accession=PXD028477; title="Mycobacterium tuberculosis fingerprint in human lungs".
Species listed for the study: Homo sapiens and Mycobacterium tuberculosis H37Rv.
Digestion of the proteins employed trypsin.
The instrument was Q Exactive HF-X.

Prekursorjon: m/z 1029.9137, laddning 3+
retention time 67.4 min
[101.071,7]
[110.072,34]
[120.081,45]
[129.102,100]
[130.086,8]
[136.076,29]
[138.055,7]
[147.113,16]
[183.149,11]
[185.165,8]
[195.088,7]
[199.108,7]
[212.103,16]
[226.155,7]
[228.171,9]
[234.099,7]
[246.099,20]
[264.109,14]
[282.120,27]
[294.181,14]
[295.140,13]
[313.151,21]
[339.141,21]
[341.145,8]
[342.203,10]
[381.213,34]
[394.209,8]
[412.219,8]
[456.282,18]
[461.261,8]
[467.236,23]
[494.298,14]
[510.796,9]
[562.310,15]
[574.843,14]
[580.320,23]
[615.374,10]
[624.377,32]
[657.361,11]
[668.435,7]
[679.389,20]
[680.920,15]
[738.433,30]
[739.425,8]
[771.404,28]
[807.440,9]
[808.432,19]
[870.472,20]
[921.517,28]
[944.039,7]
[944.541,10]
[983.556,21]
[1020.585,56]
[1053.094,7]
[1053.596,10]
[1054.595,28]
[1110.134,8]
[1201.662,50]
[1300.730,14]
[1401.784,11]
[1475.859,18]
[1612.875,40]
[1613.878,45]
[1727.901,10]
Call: GSHGKIVELVKVLDPNTVFALVNYISFK
Conf.: firm, 99%
Mods: none | Theoretical neutral mass: 3086.7168 Da | Explained intensity: 90% | From protein: Alpha-1-antiproteinase (SERPINA1, P34955) | Organism: Bos taurus | Measured neutral mass: 3086.719 Da
Interpreted peaks: 147.113 -> y1; 294.181 -> y2; 381.213 -> y3; 494.298 -> y4; 657.361 -> y5; 771.404 -> y6; 870.472 -> y7; 983.556 -> y8; 1054.595 -> y9; 1201.662 -> y10; 1300.730 -> y11; 1401.784 -> y12; 1612.875 -> y14; 1727.901 -> y15; 282.120 -> b3; 339.141 -> b4; 467.236 -> b5; 580.320 -> b6; 679.389 -> b7; 808.432 -> b8; 921.517 -> b9; 461.261 -> b9(2+); 1020.585 -> b10; 510.796 -> b10(2+); 574.843 -> b11(2+); 624.377 -> b12(2+); 680.920 -> b13(2+); 1475.859 -> b14; 738.433 -> b14(2+); 944.039 -> b18(2+); 1053.094 -> b20(2+); 129.102 -> y1-H2O; 130.086 -> y1-NH3; 264.109 -> b3-H2O; 562.310 -> b6-H2O; 615.374 -> b12-H2O(2+); 195.088 -> int. HG; 212.103 -> int. PN; 228.171 -> int. VK; 295.140 -> int. PNT-H2O; 313.151 -> int. PNT; 342.203 -> int. IVE; 412.219 -> int. PNTV; 456.282 -> int. KVLD; 110.072 -> immonium H; 120.081 -> immonium F; 136.076 -> immonium Y; 944.541 -> b18(2+) isotope; 1053.596 -> b20(2+) isotope; 1613.878 -> y14 isotope